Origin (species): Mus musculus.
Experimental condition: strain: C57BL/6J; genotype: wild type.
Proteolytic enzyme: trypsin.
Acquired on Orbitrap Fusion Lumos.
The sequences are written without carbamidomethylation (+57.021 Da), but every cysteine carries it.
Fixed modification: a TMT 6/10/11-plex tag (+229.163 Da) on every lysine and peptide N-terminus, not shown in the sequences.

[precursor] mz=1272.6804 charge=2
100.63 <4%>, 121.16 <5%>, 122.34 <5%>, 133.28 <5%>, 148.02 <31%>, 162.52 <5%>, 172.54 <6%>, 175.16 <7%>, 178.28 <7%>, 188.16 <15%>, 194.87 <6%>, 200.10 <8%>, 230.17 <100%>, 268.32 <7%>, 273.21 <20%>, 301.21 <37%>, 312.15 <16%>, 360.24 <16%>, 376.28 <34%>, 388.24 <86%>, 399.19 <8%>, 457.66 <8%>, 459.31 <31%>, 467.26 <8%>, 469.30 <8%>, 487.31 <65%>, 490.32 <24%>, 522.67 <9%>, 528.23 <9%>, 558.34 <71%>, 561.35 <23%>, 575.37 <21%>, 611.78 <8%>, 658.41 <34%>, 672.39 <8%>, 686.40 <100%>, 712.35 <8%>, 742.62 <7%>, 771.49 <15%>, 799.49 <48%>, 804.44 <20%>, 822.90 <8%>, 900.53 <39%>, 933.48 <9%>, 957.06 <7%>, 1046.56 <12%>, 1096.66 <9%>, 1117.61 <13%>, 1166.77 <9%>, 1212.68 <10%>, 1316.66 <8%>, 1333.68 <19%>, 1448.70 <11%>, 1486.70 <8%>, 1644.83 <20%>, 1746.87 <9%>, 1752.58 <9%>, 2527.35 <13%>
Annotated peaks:
376.28	y1
490.32	y2
561.35	y3
804.44	y5
933.48	y6
1046.56	y7
1117.61	y8
1333.68	y10
1448.70	y11
1644.83	y13
301.21	b1
388.24	b2
487.31	b3
558.34	b4
686.40	b5
799.49	b6
900.53	b7
1096.66	b9
672.39	y4-18
1316.66	y10-17
469.30	b3-18
273.21	a1
360.24	a2
459.31	a3
658.41	a5
771.49	a6
200.10	internal-AQ
312.15	internal-PVD
399.19	internal-PVDS
528.23	internal-PVDSE
230.17	tag ion
Proposed peptide: ASVAQLTPVDSEALENEANK
Confidence: very high
Modifications: only the fixed ones; Chemical formula: C103[13C]8H184N26[15N]2O39; Calculated monoisotopic mass: 2543.3485 Da; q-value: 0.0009; From protein: Laminin subunit gamma-1 (Lamc1, P02468); Residues: 1267-1286; Measured neutral mass: 2543.346 Da; Peptide ends: one end was not made by the enzyme; Stretches of unproven order: P8-V9, S11-E12, N16-E17